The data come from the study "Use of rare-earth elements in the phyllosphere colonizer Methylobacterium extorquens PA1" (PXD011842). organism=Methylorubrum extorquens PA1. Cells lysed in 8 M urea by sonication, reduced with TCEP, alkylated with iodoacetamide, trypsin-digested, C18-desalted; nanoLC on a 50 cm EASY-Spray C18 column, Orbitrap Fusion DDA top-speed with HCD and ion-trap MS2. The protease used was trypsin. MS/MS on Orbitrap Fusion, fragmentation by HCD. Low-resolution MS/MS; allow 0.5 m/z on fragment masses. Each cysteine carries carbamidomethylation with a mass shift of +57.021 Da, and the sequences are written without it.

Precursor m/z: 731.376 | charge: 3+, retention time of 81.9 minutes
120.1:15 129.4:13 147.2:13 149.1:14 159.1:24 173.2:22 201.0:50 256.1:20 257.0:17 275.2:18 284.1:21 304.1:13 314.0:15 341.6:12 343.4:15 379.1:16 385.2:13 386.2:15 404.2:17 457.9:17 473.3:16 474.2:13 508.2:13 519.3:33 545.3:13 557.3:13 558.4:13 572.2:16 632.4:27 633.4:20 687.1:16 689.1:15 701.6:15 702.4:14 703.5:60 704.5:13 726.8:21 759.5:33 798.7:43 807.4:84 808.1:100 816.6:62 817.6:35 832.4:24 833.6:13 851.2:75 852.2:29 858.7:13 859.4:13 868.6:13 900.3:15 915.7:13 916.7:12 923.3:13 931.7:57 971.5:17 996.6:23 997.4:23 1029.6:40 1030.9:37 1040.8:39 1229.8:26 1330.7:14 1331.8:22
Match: ISMCSPWTSINVLAIDEKK - 99%
Elemental formula: C96H158N24O30S2 | Calculated mass: 2191.1017 Da | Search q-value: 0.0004 | Source protein: Amidinotransferase (gatm, A0A1S1P0T0) | Species: Methylorubrum extorquens | Measured neutral mass: 2191.106 Da
Assignments: 807.4 [y14++], 851.2 [y15++], 816.6 [y7], 703.5 [y6], 201.0 [b2], 1029.6 [y9], 817.6 [y7 13C], 519.3 [y4], 632.4 [y5], 1229.8 [y11], 159.1 [imm(W)], 996.6 [y17++], 173.2 [a2], 275.2 [y2], 404.2 [y3], 572.2 [y10++], 386.2 [y3-H2O], 689.1 [b12++], 1330.7 [y12], 704.5 [y6 13C], 147.2 [y1], 304.1 [a3], 915.7 [y8]